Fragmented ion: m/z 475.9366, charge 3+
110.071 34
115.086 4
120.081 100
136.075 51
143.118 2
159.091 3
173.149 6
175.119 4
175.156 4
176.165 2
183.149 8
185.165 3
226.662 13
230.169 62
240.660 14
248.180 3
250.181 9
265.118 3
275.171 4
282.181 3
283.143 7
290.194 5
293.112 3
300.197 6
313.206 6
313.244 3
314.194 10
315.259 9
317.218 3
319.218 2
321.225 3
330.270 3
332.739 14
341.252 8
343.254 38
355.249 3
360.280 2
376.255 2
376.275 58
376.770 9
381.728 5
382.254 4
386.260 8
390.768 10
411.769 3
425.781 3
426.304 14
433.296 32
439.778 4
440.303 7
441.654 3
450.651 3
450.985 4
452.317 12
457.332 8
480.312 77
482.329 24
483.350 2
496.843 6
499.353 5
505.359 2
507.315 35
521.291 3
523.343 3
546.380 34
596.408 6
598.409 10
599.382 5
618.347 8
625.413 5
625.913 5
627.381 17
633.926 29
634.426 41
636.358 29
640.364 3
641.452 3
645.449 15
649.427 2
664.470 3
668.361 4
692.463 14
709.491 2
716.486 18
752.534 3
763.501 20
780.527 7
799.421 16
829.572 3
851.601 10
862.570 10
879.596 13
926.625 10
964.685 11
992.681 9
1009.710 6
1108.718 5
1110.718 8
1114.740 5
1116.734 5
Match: (tmt)-LHFYEMK(tmt)
P(correct): 98%
PTMs: a TMT 6/10/11-plex tag on the N-terminus and a TMT 6/10/11-plex tag on K7
Molecular formula: C62[13C]8H106N12[15N]2O15S
Precursor mass error: -0.9 ppm
Bonds covered: 6 of 6
Precursor neutral mass: 1424.788 Da
Cleavage: one end was not made by the enzyme
Stretches of unproven order: none
Annotated peaks:
| m/z | ion |
|---|---|
| 376.275 | y1 |
| 507.315 | y2 |
| 636.358 | y3 |
| 799.421 | y4 |
| 343.254 | b1 |
| 480.312 | b2 |
| 240.660 | b2^2+ |
| 627.381 | b3 |
| 314.194 | b3^2+ |
| 618.347 | y3-H2O |
| 315.259 | a1 |
| 452.317 | a2 |
| 599.382 | a3 |
| 265.118 | internal-YE-CO |
| 293.112 | internal-YE |
| 110.071 | imm H |
| 120.081 | imm F |
| 136.075 | imm Y |
| 230.169 | tag ion |

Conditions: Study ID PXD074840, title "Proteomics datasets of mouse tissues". The sample originates from Mus musculus. Sample conditions: strain: C57BL/6N; sex: male and female mixed in TMT set. Protease: trypsin. These are HCD spectra acquired on Orbitrap Exploris 240.